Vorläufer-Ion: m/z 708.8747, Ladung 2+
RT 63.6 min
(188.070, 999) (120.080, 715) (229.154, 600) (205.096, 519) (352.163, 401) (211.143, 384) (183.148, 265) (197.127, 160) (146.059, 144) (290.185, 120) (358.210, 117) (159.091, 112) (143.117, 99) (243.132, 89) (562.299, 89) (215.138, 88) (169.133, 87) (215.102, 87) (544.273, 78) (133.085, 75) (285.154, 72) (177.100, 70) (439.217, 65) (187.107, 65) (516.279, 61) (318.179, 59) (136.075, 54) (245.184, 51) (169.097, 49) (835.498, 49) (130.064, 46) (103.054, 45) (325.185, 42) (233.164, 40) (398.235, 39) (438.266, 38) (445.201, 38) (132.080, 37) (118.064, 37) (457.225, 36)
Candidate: ELVDVEGIPLFW
Conf.: 80%
Neutral mass: 1415.735 Da
Ions assigned: y1 (205.096); y2 (352.163); y4 (562.299); b2 (243.132); b4 (457.225); b4-H2O (439.217); a2 (215.138); internal PLF (358.210); immonium F (120.080); immonium W (159.091)

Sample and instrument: Proteins were digested with trypsin. Fragmentation method: HCD.